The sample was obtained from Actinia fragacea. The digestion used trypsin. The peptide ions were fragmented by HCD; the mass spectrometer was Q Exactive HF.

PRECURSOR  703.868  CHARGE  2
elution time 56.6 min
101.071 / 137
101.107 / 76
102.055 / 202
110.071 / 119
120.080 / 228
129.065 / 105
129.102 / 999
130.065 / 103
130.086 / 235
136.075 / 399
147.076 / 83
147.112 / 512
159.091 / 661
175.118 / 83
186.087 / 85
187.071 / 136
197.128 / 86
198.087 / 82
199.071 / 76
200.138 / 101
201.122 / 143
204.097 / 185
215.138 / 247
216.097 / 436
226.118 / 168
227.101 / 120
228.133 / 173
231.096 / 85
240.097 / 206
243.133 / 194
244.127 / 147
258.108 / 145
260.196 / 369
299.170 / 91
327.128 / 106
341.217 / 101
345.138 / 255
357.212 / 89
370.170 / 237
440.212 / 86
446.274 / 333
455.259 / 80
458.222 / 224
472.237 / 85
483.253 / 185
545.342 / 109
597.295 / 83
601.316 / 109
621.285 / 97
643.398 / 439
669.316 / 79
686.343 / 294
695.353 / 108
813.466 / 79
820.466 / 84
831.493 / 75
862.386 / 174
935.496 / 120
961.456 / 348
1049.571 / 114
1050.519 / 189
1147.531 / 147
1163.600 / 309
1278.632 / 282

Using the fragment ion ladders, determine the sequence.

In neutral form, the 2+ precursor at m/z 703.868 has a mass of 1405.721 Da.

y series (read from the C-terminus; start 19.018, water plus a proton):
y1 147.112: +128.094 = K
y2 260.196: +113.084 = L/I
y3 446.274: +186.078 = W
y4 545.342: +99.068 = V
y6 820.466: +275.124 = maybe F + Q, or K + M(+15.99); order not shown
y7 935.496: +115.030 = D
y8 1050.519: +115.023 = D
y9 1163.600: +113.081 = L/I
y10 1278.632: +115.032 = D
Mass difference, last y ion to MH+: 128.10 = K

b ladder (N-terminus first), start = proton (1.007):
b2 244.127: +243.120 = maybe D + K, or G + W, or R + S; order not shown
b3 357.212: +113.085 = L/I
b4 472.237: +115.025 = D
b? 862.386: +390.149 = a stretch that the mass alone does not identify
b? 961.456: +99.070 = V
b? 1147.531: +186.075 = W
MH+ less water exceeds the last b ion by 241.19, corresponding to maybe K + L/I; order not shown

So far the sequence reads KDLDD[gap 275.124]VWLK, with masses in place of the unread parts. L = Leu or Ile.

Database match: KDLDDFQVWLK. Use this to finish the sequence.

275.124 = FQ (calculated 275.127)
Its calculated mass is 1405.724 Da, and the precursor gives 1405.721.

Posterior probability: 0.99
Assignments: 101.071 immonium Q; 101.107 a_1; 120.080 immonium F; 129.102 y_1-H2O; 130.086 y_1-NH3; 147.112 y_1; 159.091 immonium W; 226.118 b_2-H2O; 227.101 b_2-NH3; 244.127 b_2; 260.196 y_2; 357.212 b_3; 446.274 y_3; 472.237 b_4; 545.342 y_4; 695.353 p-NH3 2+; 820.466 y_6; 862.386 b_7; 935.496 y_7; 961.456 b_8; 1050.519 y_8; 1147.531 b_9; 1163.600 y_9; 1278.632 y_10